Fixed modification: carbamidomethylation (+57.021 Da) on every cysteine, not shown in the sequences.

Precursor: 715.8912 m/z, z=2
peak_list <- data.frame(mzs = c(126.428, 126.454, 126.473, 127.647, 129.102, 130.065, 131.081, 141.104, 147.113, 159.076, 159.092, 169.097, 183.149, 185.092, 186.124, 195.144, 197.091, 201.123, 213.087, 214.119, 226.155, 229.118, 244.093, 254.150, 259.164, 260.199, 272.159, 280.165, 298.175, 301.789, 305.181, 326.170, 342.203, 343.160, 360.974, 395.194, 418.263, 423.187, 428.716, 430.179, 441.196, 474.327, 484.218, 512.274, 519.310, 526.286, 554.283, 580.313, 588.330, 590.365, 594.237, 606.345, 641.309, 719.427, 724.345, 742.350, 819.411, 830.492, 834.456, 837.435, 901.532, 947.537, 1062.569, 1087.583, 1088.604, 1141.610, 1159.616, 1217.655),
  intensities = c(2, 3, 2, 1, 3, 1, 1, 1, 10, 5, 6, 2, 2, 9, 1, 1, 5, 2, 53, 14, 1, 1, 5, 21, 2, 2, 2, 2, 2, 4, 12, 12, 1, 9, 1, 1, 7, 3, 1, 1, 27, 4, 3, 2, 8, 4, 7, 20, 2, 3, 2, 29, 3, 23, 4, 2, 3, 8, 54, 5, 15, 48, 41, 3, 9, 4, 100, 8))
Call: ASIPDIDISTIGTK
Confidence: 99%
Calculated monoisotopic mass: 1429.7664 Da; Precursor mass error: +1.0 ppm; Explained intensity: 78%; Backbone bonds with an ion: 11 of 13; From protein: Phosphoglucomutase (SMACR_04221, A0A8S8ZTC5); Protein positions: 157-170; Taxon: Sordaria macrospora; Cleavage: one end was not made by the enzyme; Order taken from the database: A1-S2, G12-T13
Fragment matches:
* 129.102 = y1-18
* 131.081 = a2
* 147.113 = y1
* 159.076 = b2
* 185.092 = internal-PD-28
* 201.123 = internal-SI
* 213.087 = internal-PD
* 229.118 = internal-DI
* 254.150 = b3-18
* 272.159 = b3
* 280.165 = internal-SIP-18
* 298.175 = internal-SIP
* 305.181 = y3
* 326.170 = internal-IPD
* 342.203 = internal-IDI
* 418.263 = y4
* 441.196 = internal-PDID
* 519.310 = y5
* 554.283 = internal-PDIDI
* 580.313 = y11^2
* 588.330 = y6-18
* 606.345 = y6
* 641.309 = internal-PDIDIS
* 719.427 = y7
* 834.456 = y8
* 947.537 = y9
* 1062.569 = y10
* 1141.610 = y11-18
* 1159.616 = y11

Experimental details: Organism: Sordaria macrospora. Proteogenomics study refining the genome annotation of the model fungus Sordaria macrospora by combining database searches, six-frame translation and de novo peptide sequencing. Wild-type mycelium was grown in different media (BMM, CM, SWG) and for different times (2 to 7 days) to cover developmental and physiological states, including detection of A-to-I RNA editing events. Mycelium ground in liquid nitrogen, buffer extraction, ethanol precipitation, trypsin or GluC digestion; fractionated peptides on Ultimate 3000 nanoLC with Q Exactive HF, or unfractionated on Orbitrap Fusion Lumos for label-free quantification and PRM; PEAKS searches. The sample: strain: R19027 (wild type); genotype: wild type; genome: PRJNA391581; material: mycelium; time: 7 days; medium: BMM liquid medium; method: trypsin digestion, pH 8. The peptides result from digestion with trypsin.